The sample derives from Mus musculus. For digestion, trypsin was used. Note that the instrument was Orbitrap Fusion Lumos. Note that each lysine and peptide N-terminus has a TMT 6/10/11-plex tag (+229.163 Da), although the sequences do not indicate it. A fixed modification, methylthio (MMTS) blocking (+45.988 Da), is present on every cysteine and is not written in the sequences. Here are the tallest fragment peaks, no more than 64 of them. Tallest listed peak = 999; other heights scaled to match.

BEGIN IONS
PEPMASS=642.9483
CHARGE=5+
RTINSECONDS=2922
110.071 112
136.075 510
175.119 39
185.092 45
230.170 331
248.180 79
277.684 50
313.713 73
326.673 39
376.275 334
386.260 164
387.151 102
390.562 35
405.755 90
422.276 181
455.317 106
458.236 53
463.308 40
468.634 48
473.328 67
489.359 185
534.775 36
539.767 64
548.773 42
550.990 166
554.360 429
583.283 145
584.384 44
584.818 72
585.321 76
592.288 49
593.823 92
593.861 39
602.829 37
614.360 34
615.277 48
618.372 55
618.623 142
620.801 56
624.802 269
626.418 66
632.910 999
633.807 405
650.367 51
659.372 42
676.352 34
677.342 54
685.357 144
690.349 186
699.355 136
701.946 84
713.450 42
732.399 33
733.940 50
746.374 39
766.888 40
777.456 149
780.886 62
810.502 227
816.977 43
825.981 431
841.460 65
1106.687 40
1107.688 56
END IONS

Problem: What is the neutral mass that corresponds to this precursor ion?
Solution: That works out to 3209.705 Da: (m/z − 1.00728) × 5.

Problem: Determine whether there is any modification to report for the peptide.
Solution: Yes, list phosphorylation on S3.

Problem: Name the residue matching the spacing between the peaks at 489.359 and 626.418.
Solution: The interval measures 137.059 and matches histidine (H), residue mass 137.059.

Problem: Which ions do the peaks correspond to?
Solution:
376.275 → y(1) +K
489.359 → y(2) +L
626.418 → y(3) +H
313.713 → y(3)²⁺
713.450 → y(4) +S
810.502 → y(5) +P
405.755 → y(5)²⁺
584.384 → y(6)²⁺ +K
632.910 → y(7)²⁺ +P
422.276 → y(7)³⁺
733.940 → y(9)²⁺ +SD
777.456 → y(10)²⁺ +S
825.981 → y(11)²⁺ +P
550.990 → y(11)³⁺
326.673 → b(3)²⁺ +VRS(ph)
548.773 → b(7)²⁺
592.288 → b(8)²⁺ +S
699.355 → b(10)²⁺ +TL
780.886 → b(11)²⁺ +Y
816.977 → y(11)-H2O²⁺
554.360 → b(3)-H3PO4
277.684 → b(3)-H3PO4²⁺
458.236 → b(6)-H2O²⁺
539.767 → b(7)-H2O²⁺
583.283 → b(8)-H2O²⁺
593.823 → b(9)-H3PO4²⁺
633.807 → b(9)-H2O²⁺
650.367 → b(10)-H3PO4²⁺
690.349 → b(10)-H2O²⁺
185.092 → internal-PS
387.151 → internal-PSSD
455.317 → internal-PK
841.460 → internal-PSSDPK
110.071 → Imm-H
136.075 → Imm-Y
230.170 → tag ion

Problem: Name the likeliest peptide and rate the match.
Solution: VRS(ph)PPSYSTLYPSSDPKPSHLK
Est. probability: 95%

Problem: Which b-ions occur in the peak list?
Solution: b3, b7, b8, b10 and b11.

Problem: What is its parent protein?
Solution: Synaptopodin (Synpo, Q8CC35), residues 565 to 586.

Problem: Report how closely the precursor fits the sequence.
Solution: Calculated m/z: 642.9492; error: -1.3 ppm.

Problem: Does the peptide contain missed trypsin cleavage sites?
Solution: Missed cleavage count: 1; located after R2.